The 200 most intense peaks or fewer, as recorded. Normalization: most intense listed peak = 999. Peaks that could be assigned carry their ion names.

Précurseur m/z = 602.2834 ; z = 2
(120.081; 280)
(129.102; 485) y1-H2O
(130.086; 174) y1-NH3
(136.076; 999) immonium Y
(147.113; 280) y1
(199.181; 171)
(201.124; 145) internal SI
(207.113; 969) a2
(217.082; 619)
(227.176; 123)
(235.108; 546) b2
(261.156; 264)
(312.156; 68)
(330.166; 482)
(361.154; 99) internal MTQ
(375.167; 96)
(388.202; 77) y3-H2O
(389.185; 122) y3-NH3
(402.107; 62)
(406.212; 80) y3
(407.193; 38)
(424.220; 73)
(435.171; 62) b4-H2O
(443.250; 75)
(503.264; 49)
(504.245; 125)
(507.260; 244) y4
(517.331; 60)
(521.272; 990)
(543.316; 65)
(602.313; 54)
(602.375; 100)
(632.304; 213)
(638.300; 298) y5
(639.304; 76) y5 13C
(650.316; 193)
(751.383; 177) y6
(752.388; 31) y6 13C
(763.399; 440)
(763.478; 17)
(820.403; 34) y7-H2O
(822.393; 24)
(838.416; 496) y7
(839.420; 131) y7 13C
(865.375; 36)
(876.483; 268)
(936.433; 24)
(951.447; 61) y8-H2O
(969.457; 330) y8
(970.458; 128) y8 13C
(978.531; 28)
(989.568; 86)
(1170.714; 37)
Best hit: AYMSIMTQMK
ID confidence: 0.99
Mods: none; Calculated monoisotopic mass: 1202.5498 Da; Error: +2.1 ppm; Bond coverage: 7 of 9; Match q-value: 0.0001; Source protein: NFX1-type zinc finger-containing protein 1 (ZNFX1, Q9P2E3); Position in protein: 714-723; Species: Homo sapiens; Neutral mass: 1202.552 Da; Order taken from the database: A1-Y2, Q8-M9

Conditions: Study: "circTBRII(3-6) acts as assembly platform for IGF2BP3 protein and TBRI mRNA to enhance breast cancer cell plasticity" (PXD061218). Taxon: Homo sapiens. The sample: strain: MDA-MB-231; material: cell lysate; extract: RNA pull-down with biotinylated antisense probe, on-bead tryptic digest. Protease for the digest: trypsin. Mass spectrometer Orbitrap Exploris 480, fragmentation HCD.